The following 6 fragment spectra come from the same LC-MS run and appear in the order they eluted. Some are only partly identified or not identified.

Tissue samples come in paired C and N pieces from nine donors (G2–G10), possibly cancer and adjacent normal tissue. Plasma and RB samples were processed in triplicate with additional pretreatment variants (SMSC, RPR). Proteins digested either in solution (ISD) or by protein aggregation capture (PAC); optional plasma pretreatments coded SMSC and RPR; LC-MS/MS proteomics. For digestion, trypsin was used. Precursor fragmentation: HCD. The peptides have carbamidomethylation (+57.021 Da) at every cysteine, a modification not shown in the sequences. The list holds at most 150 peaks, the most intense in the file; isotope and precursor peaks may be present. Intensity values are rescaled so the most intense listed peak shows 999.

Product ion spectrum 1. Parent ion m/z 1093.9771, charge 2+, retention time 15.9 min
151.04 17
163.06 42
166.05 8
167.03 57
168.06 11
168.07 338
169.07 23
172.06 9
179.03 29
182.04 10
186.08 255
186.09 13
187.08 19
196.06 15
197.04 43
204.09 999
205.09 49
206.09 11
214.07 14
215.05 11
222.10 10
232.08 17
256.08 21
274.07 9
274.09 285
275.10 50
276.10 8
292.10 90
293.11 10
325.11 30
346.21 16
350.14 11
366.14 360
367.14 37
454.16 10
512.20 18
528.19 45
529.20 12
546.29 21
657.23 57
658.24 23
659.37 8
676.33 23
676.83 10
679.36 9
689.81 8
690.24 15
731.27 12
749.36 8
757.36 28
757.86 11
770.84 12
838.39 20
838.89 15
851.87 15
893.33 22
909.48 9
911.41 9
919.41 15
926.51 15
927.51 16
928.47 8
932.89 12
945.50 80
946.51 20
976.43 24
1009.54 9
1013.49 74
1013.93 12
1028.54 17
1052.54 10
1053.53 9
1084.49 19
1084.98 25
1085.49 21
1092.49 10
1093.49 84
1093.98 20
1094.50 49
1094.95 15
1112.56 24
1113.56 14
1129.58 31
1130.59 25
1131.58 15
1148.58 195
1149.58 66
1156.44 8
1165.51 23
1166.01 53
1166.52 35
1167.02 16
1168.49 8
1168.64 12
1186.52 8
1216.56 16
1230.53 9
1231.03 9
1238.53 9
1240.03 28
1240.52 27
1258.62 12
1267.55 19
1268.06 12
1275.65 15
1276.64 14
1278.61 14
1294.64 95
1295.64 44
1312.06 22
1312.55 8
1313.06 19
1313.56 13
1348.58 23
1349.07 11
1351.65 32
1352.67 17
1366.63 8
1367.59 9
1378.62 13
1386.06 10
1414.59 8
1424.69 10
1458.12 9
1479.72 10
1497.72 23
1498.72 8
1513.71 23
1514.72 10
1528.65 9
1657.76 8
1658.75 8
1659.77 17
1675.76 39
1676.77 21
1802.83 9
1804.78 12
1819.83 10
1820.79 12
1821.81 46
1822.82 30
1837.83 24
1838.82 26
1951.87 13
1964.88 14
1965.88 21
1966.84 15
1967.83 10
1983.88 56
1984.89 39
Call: NATLAEQAK plus an N-glycan near 1241 Da; its composition is open
Probability: 0.90
Observed mass: 2185.940 Da
Ion assignments: 168.07 ox HexNAc-2H2O, 169.07 ox HexNAc-2H2O isotope, 186.08 ox HexNAc-H2O, 186.09 b(2), 187.08 ox HexNAc-H2O isotope, 204.09 ox HexNAc, 205.09 ox HexNAc isotope, 206.09 ox HexNAc 2nd isotope, 346.21 y(3), 366.14 ox HexHexNAc, 367.14 ox HexHexNAc isotope, 512.20 ox HexHexNAcFuc, 528.19 ox Hex2HexNAc, 529.20 ox Hex2HexNAc isotope, 546.29 y(5), 676.33 Y2 2+, 676.83 Y2 2+ isotope, 757.36 Y3 2+, 757.86 Y3 2+ isotope, 838.39 Y4 2+, 838.89 Y4 2+ isotope, 919.41 Y5 2+, 945.50 Y0, 946.51 Y0 isotope, 1093.98 prec 2+, 1148.58 Y1, 1149.58 Y1 isotope, 1294.64 Y1+Fuc, 1295.64 Y1+Fuc isotope, 1351.65 Y2, 1497.72 Y2+Fuc, 1498.72 Y2+Fuc isotope, 1513.71 Y3, 1514.72 Y3 isotope, 1675.76 Y4, 1676.77 Y4 isotope, 1837.83 Y5, 1838.82 Y5 isotope

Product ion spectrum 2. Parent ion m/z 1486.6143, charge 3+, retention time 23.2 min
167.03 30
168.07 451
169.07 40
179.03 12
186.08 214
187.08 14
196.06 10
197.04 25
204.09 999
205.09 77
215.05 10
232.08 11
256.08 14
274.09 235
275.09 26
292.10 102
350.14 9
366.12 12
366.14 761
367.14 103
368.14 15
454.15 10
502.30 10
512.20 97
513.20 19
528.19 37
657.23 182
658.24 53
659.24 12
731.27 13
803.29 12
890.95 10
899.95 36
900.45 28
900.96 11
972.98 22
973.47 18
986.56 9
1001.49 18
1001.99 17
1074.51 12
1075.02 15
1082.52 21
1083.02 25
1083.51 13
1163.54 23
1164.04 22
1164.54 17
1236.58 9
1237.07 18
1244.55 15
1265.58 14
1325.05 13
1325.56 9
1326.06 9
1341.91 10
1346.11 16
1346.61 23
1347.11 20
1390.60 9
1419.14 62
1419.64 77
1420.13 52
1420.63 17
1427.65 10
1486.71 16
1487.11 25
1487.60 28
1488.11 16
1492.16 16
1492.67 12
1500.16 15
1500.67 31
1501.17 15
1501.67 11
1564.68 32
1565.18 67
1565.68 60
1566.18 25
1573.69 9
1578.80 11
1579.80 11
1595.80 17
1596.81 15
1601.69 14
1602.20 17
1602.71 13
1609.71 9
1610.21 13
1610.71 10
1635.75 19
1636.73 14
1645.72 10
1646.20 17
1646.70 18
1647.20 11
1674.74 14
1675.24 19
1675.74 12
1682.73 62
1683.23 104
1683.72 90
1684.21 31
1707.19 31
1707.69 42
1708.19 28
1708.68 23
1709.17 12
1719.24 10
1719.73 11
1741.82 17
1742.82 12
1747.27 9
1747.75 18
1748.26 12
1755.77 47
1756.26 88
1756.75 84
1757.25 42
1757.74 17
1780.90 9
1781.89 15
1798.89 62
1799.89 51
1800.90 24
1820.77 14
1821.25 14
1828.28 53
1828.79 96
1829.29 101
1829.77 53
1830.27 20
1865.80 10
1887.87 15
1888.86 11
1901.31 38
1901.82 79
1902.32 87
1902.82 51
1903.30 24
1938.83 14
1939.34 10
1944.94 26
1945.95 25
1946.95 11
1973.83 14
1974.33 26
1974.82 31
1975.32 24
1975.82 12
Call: no peptide assigned
Observed mass: 4456.821 Da

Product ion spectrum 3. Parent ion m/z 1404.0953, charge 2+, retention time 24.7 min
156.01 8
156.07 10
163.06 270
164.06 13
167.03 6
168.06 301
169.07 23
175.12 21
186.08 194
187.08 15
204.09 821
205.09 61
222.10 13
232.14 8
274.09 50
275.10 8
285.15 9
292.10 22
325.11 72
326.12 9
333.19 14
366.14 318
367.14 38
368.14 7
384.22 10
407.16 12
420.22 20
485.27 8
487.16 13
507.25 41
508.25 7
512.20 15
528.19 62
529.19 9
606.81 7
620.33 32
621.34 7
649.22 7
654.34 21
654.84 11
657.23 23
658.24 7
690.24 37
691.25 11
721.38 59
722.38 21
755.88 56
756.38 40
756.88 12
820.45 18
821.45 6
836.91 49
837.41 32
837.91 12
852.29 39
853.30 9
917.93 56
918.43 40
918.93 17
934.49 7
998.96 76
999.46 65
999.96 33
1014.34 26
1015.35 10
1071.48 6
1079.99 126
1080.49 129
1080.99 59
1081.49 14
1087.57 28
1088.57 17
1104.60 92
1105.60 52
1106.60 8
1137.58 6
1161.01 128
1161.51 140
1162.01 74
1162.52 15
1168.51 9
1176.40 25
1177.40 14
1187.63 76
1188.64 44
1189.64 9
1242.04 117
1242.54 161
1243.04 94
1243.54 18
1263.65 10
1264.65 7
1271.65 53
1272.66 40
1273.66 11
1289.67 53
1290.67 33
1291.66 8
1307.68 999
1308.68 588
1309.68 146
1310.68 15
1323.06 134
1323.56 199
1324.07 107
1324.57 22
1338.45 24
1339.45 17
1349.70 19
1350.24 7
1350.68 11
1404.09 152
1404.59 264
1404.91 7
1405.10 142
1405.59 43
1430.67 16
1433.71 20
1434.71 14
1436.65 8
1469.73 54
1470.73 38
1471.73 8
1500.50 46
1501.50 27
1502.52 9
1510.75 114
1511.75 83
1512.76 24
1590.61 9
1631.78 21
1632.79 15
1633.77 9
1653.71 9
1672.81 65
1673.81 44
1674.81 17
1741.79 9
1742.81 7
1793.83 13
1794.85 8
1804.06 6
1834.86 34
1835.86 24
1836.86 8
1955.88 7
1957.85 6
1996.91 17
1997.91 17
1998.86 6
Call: GLNVTLSSTGR carrying about 1703 Da of N-glycan of unsettled composition
Probability: 0.90
Observed mass: 2806.176 Da
Ion assignments: 168.06 ox HexNAc-2H2O, 169.07 ox HexNAc-2H2O isotope, 175.12 y(1), 186.08 ox HexNAc-H2O, 187.08 ox HexNAc-H2O isotope, 204.09 ox HexNAc, 205.09 ox HexNAc isotope, 333.19 y(3), 366.14 ox HexHexNAc, 367.14 ox HexHexNAc isotope, 368.14 ox HexHexNAc 2nd isotope, 384.22 b(4), 420.22 y(4), 507.25 y(5), 508.25 y(5) isotope, 528.19 ox Hex2HexNAc, 529.19 ox Hex2HexNAc isotope, 620.33 y(6), 621.34 y(6) isotope, 654.34 Y1 2+, 654.84 Y1 2+ isotope, 721.38 y(7), 722.38 y(7) isotope, 755.88 Y2 2+, 756.38 Y2 2+ isotope, 756.88 Y2 2+ 2nd isotope, 820.45 y(8), 821.45 y(8) isotope, 836.91 Y3 2+, 837.41 Y3 2+ isotope, 837.91 Y3 2+ 2nd isotope, 917.93 Y4 2+, 918.43 Y4 2+ isotope, 918.93 Y4 2+ 2nd isotope, 998.96 Y5 2+, 999.46 Y5 2+ isotope, 999.96 Y5 2+ 2nd isotope, 1104.60 Y0, 1105.60 Y0 isotope, 1106.60 Y0 2nd isotope, 1307.68 Y1, 1308.68 Y1 isotope, 1309.68 Y1 2nd isotope, 1310.68 Y1 3rd isotope, 1404.09 prec 2+, 1404.59 prec 2+ isotope, 1405.10 prec 2+ 2nd isotope, 1405.59 prec 2+ 3rd isotope, 1510.75 Y2, 1511.75 Y2 isotope, 1512.76 Y2 2nd isotope, 1672.81 Y3, 1673.81 Y3 isotope, 1674.81 Y3 2nd isotope, 1834.86 Y4, 1835.86 Y4 isotope, 1836.86 Y4 2nd isotope, 1996.91 Y5, 1997.91 Y5 isotope

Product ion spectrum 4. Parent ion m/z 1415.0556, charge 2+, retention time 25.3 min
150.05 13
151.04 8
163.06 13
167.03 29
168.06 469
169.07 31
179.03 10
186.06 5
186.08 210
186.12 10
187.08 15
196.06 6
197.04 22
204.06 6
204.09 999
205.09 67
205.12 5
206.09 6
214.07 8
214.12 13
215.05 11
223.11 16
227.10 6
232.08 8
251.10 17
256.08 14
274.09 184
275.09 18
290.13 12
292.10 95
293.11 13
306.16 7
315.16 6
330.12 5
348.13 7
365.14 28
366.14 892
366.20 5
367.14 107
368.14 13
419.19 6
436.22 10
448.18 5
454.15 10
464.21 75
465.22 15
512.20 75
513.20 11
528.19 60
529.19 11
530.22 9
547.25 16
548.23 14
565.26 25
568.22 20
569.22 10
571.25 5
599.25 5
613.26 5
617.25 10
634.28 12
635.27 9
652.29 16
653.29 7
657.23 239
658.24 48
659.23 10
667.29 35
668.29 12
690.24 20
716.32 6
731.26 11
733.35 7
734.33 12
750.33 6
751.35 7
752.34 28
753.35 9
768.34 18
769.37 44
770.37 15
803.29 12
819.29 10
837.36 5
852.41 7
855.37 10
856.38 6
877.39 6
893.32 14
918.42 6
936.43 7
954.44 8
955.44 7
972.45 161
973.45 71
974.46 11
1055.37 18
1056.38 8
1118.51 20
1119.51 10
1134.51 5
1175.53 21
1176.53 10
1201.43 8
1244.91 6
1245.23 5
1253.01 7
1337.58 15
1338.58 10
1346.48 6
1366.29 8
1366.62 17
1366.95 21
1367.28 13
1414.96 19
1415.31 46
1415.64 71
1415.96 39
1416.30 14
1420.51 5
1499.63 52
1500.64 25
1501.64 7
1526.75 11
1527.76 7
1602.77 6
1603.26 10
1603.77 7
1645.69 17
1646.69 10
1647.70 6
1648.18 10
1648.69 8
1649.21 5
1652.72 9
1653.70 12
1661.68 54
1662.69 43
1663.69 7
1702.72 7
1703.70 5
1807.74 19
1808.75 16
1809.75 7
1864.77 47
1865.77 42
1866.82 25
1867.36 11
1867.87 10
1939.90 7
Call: unassigned
Observed mass: 2828.097 Da

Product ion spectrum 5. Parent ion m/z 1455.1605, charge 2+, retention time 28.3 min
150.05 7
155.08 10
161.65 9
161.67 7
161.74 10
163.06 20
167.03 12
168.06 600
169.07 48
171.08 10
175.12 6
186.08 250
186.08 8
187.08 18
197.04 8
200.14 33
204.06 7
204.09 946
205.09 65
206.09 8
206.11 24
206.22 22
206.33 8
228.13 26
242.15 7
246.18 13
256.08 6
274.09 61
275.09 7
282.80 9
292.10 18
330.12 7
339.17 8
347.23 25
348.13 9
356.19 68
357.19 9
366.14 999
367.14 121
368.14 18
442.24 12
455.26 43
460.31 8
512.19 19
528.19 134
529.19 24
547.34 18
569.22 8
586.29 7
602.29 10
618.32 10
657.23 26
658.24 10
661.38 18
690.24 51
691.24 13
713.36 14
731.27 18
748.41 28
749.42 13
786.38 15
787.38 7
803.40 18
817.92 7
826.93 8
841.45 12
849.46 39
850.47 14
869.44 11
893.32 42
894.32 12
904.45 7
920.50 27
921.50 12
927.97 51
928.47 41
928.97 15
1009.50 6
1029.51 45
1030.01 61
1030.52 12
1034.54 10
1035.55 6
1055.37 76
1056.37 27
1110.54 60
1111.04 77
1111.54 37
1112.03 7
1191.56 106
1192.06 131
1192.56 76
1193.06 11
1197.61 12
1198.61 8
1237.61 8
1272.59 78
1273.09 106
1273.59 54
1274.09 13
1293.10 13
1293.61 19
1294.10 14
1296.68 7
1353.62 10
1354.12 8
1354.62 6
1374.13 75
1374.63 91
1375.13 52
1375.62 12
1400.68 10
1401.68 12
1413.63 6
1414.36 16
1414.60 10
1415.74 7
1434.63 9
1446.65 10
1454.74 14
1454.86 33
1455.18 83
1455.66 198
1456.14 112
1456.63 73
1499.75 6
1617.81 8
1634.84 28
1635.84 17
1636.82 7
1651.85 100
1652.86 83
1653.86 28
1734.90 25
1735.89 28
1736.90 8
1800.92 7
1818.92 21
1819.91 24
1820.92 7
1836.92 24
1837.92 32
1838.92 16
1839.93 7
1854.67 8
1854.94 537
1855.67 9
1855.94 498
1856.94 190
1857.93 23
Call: NLQVYNATSNSLTVK, glycosylated (about 1257 Da of glycan, composition uncertain)
Probability: 0.90
Observed mass: 2908.306 Da
Ion assignments: 168.06 ox HexNAc-2H2O, 169.07 ox HexNAc-2H2O isotope, 186.08 ox HexNAc-H2O, 186.08 internal NA, 187.08 ox HexNAc-H2O isotope, 200.14 a(2), 204.09 ox HexNAc, 205.09 ox HexNAc isotope, 206.09 ox HexNAc 2nd isotope, 228.13 b(2), 242.15 internal LQ, 246.18 y(2), 347.23 y(3), 356.19 b(3), 357.19 b(3) isotope, 366.14 ox HexHexNAc, 367.14 ox HexHexNAc isotope, 368.14 ox HexHexNAc 2nd isotope, 455.26 b(4), 528.19 ox Hex2HexNAc, 529.19 ox Hex2HexNAc isotope, 547.34 y(5), 618.32 b(5), 661.38 y(6), 748.41 y(7), 749.42 y(7) isotope, 786.38 b(7)-NH3, 787.38 b(7)-NH3 isotope, 803.40 b(7), 849.46 y(8), 850.47 y(8) isotope, 920.50 y(9), 921.50 y(9) isotope, 927.97 Y1 2+, 928.47 Y1 2+ isotope, 928.97 Y1 2+ 2nd isotope, 1029.51 Y2 2+, 1030.01 Y2 2+ isotope, 1030.52 Y2 2+ 2nd isotope, 1034.54 y(10), 1035.55 y(10) isotope, 1110.54 Y3 2+, 1111.04 Y3 2+ isotope, 1111.54 Y3 2+ 2nd isotope, 1112.03 Y3 2+ 3rd isotope, 1191.56 Y4 2+, 1192.06 Y4 2+ isotope, 1192.56 Y4 2+ 2nd isotope, 1193.06 Y4 2+ 3rd isotope, 1197.61 y(11), 1198.61 y(11) isotope, 1272.59 Y5 2+, 1273.09 Y5 2+ isotope, 1273.59 Y5 2+ 2nd isotope, 1274.09 Y5 2+ 3rd isotope, 1651.85 Y0, 1652.86 Y0 isotope, 1653.86 Y0 2nd isotope, 1854.94 Y1, 1855.94 Y1 isotope, 1856.94 Y1 2nd isotope, 1857.93 Y1 3rd isotope

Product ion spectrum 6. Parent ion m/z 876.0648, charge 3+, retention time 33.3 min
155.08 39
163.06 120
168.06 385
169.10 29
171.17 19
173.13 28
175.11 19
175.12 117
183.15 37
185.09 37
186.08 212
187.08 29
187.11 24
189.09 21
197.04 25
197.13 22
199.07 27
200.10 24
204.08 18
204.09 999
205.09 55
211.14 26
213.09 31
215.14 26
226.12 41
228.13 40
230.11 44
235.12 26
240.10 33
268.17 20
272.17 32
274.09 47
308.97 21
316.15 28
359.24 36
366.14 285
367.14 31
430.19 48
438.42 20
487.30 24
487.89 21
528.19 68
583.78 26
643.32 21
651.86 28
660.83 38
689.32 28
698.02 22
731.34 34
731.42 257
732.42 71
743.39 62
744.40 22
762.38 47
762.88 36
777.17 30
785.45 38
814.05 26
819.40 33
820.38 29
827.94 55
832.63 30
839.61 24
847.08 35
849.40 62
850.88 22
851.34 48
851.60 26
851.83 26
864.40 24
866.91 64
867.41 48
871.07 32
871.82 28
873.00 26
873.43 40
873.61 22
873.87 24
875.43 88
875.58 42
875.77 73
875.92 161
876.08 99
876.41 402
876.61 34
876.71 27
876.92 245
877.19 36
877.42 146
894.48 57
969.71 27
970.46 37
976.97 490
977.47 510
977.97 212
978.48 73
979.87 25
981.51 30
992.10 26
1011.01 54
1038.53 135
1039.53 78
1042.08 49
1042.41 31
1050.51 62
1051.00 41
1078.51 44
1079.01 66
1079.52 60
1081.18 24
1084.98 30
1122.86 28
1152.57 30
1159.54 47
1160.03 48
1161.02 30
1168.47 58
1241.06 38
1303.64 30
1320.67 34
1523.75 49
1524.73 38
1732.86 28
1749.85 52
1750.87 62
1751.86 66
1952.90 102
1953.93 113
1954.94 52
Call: SDLNPANGSYPFQALR, glycosylated (about 876 Da of glycan, composition uncertain)
Probability: 0.90
Observed mass: 2625.173 Da
Ion assignments: 168.06 ox HexNAc-2H2O, 169.10 internal PA, 175.12 y(1), 186.08 ox HexNAc-H2O, 187.08 ox HexNAc-H2O isotope, 200.10 internal QA, 204.09 ox HexNAc, 205.09 ox HexNAc isotope, 228.13 internal LN, 316.15 b(3), 359.24 y(3), 366.14 ox HexHexNAc, 367.14 ox HexHexNAc isotope, 430.19 b(4), 487.30 y(4), 528.19 ox Hex2HexNAc, 660.83 y(12) 2+, 731.42 y(6), 732.42 y(6) isotope, 894.48 y(7), 976.97 Y1 2+, 977.47 Y1 2+ isotope, 977.97 Y1 2+ 2nd isotope, 978.48 Y1 2+ 3rd isotope, 981.51 y(8), 1038.53 y(9), 1039.53 y(9) isotope, 1078.51 Y2 2+, 1079.01 Y2 2+ isotope, 1079.52 Y2 2+ 2nd isotope, 1152.57 y(10), 1159.54 Y3 2+, 1303.64 y(12)-NH3, 1320.67 y(12), 1749.85 Y0